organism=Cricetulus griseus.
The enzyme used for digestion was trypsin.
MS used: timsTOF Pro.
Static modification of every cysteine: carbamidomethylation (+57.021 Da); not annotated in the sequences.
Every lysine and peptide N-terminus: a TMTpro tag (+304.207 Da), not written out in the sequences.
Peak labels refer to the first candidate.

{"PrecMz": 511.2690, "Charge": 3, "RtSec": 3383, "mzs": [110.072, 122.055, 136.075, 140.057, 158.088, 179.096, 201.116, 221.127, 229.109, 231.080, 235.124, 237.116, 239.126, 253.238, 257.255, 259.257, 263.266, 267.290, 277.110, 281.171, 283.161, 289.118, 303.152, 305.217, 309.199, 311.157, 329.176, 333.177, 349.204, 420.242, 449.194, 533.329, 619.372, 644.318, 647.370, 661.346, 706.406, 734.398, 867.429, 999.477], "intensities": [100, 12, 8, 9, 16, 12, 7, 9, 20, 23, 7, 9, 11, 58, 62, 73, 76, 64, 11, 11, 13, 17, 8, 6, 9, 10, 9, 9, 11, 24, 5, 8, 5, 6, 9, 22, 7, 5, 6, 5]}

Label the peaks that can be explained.
ion	m/z
imm. H	110.07
whole tag	305.22
b1	420.24
b2	533.33
a3	619.37
y5-17	644.32
b3	647.37
y5	661.35
a4	706.41
b4	734.40
y7-18	867.43
y8	999.48

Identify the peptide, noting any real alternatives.
DLNSHNCLVR (prob. 99%)

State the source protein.
LIM domain kinase 1 (Limk1, A0A9J7FZA7), residues 458 to 467; it is shared, with other genes numbering 2.